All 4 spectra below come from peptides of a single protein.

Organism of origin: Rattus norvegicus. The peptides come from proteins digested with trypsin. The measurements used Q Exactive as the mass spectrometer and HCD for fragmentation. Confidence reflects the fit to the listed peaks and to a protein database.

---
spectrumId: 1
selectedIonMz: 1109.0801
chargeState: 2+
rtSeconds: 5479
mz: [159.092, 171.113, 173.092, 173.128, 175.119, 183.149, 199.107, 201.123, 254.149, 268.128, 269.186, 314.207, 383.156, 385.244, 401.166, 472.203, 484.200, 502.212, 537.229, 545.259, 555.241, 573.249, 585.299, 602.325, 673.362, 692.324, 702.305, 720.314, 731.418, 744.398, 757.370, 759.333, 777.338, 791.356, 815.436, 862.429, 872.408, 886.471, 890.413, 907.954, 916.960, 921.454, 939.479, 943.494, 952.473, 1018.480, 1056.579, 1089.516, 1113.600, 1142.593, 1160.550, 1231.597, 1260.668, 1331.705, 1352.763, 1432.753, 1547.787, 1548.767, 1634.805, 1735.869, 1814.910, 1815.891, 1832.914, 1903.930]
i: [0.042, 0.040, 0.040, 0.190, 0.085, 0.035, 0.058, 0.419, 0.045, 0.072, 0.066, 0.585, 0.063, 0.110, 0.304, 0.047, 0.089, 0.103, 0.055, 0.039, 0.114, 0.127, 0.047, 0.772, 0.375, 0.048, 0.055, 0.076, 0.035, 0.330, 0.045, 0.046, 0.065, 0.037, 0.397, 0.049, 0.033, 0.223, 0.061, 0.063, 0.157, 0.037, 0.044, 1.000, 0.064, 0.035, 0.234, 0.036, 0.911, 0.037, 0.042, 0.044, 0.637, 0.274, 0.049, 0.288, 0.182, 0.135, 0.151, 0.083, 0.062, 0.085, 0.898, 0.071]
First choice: SLLAPTSDTAFGLGAAAAPTSAAR
Probability correct: 0.99
Matched peaks:
- y1, 175.119
- y6, 602.325
- y7, 673.362
- y8, 744.398
- y9, 815.436
- y10, 886.471
- y11, 943.494
- y12, 1056.579
- y13, 1113.600
- y14, 1260.668
- y16, 1432.753
- y17, 1547.787
- y18, 1634.805
- y19, 1735.869
- y20, 1832.914
- y20 2+, 916.960
- y21 2+, 952.473
- b2, 201.123
- b3, 314.207
- b4, 385.244
- y6-NH3, 585.299
- y20-H2O, 1814.910
- y20-NH3, 1815.891
- y20-H2O 2+, 907.954
- b10-H2O, 939.479
- a2, 173.128
- int(GL), 171.113
- int(TA), 173.092
- int(PT), 199.107
- int(PTSD), 401.166
- int(PTSDT), 502.212
- int(PTSDTA), 573.249

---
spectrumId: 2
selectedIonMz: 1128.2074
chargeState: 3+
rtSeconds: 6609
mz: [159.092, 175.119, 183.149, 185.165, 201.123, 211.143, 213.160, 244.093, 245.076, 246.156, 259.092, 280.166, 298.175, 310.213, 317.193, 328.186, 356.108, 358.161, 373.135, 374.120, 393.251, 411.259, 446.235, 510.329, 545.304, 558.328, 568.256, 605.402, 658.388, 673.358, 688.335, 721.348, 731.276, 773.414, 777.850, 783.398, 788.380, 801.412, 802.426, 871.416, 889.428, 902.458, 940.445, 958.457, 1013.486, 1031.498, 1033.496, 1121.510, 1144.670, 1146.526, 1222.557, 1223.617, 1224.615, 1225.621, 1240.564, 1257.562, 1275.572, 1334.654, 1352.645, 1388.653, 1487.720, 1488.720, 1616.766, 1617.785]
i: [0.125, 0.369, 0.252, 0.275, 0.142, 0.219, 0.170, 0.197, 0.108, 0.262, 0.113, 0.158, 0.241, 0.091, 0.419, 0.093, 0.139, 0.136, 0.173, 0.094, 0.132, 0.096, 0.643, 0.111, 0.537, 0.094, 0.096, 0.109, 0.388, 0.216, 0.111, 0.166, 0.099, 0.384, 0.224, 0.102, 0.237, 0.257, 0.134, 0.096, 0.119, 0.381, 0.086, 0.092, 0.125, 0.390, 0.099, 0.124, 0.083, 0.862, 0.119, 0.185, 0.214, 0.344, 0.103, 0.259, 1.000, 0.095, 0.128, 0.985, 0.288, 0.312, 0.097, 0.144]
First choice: VIPISLFDDTSYTANEEVLEDEEDIVEAAR
Probability correct: 0.99
Matched peaks:
- y1, 175.119
- y2, 246.156
- y3, 317.193
- y4, 446.235
- y5, 545.304
- y6, 658.388
- y7, 773.414
- y8, 902.458
- y9, 1031.498
- y10, 1146.526
- y11, 1275.572
- y12, 1388.653
- y13, 1487.720
- y14, 1616.766
- b2, 213.160
- b3, 310.213
- b5, 510.329
- y9-H2O, 1013.486
- y11-H2O, 1257.562
- b6-H2O, 605.402
- a2, 185.165
- int(IP-CO), 183.149
- int(IS), 201.123
- int(IP), 211.143
- int(NE), 244.093
- int(ED), 245.076
- int(EE), 259.092
- int(PIS-H2O), 280.166
- int(PIS), 298.175
- int(DIV), 328.186
- int(EDE-H2O), 356.108
- int(EEV), 358.161
- int(NEE), 373.135
- int(EDE), 374.120
- int(IPIS), 411.259
- int(PISLF), 558.328
- int(PISLFD), 673.358
- y13 isotope, 1488.720

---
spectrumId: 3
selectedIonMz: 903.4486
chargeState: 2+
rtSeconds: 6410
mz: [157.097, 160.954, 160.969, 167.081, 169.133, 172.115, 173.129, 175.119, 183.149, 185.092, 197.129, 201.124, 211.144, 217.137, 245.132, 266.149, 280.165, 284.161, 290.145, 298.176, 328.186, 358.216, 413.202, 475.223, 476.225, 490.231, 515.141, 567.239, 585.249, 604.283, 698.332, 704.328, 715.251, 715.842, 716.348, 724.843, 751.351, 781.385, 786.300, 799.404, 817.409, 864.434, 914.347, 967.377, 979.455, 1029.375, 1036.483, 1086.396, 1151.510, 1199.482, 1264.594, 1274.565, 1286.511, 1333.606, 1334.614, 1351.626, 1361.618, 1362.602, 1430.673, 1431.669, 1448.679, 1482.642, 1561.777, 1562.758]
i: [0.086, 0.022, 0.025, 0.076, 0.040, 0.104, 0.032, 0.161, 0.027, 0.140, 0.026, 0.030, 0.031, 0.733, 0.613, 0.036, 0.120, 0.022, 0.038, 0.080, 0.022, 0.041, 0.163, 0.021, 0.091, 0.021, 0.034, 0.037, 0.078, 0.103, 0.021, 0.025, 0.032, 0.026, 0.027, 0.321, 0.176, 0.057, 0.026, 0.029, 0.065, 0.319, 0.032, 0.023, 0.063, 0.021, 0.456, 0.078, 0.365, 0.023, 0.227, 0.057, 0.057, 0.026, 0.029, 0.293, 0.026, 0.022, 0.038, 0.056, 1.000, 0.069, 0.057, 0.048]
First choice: MIIPSLDGDLFQWDR
Probability correct: 0.99
Matched peaks:
- y1, 175.119
- y2, 290.145
- y3, 476.225
- y4, 604.283
- y5, 751.351
- y6, 864.434
- y7, 979.455
- y7 2+, 490.231
- y8, 1036.483
- y9, 1151.510
- y10, 1264.594
- y11, 1351.626
- y12, 1448.679
- y12 2+, 724.843
- y13 2+, 781.385
- b2, 245.132
- b3, 358.216
- y11-H2O, 1333.606
- y12-H2O, 1430.673
- y12-H2O 2+, 715.842
- a2, 217.137
- int(PS-CO), 157.097
- int(PS-H2O), 167.081
- int(SL-CO), 173.129
- int(IP-CO), 183.149
- int(PS), 185.092
- int(SL), 201.124
- int(IP), 211.144
- int(IPS-H2O), 280.165
- int(IPS), 298.176
- int(PSLD), 413.202
- int(PSLDGD), 585.249
- y12-H2O 2+ isotope, 716.348
- y11-H2O isotope, 1334.614
- y12-H2O isotope, 1431.669

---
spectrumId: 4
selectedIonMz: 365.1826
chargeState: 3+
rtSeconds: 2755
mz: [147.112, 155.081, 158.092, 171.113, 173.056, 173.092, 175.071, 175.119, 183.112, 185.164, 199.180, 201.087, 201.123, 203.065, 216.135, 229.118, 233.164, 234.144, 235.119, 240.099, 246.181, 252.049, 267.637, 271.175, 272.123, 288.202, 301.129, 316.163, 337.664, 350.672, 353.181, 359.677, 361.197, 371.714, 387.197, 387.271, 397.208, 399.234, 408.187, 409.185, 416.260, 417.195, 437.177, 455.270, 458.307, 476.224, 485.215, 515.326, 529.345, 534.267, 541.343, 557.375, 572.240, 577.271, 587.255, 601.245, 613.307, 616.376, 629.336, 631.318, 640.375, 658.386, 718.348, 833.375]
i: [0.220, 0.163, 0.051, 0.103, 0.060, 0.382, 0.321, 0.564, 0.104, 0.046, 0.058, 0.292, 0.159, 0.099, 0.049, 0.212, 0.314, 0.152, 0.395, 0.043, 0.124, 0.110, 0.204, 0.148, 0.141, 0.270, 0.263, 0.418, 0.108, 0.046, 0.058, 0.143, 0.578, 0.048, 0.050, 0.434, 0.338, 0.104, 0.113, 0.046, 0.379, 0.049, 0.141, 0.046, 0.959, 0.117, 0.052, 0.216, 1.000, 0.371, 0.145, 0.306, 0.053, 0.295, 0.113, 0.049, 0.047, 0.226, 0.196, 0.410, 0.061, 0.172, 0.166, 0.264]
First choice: FLDSPHYSK
Probability correct: 0.99
Matched peaks:
- y1, 147.112
- y2, 234.144
- y3, 397.208
- y4, 534.267
- y4 2+, 267.637
- y5, 631.318
- y5 2+, 316.163
- y6, 718.348
- y6 2+, 359.677
- y7, 833.375
- y7 2+, 417.195
- y2-H2O, 216.135
- y5-H2O, 613.307
- y6-H2O 2+, 350.672
- y7-H2O 2+, 408.187
- a2, 233.164
- int(DSPH), 437.177
- int(SPHY), 485.215
Likely interfering peptide: GDVAVIR/2 at m/z 365.22, with b2 173.056, y1 175.119, b3 272.123, y2 288.202, y3 387.271, y4 458.307, y5 557.375

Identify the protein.
Eukaryotic translation initiation factor 2-alpha kinase 3 (Eif2ak3, Q9Z1Z1).

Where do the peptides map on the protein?
SLLAPTSDTAFGLGAAAAPTSAAR (33-56), MIIPSLDGDLFQWDR (147-161), VIPISLFDDTSYTANEEVLEDEEDIVEAAR (342-371), FLDSPHYSK (492-500).

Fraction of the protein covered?
7% of the protein: 78 of 1108 residues.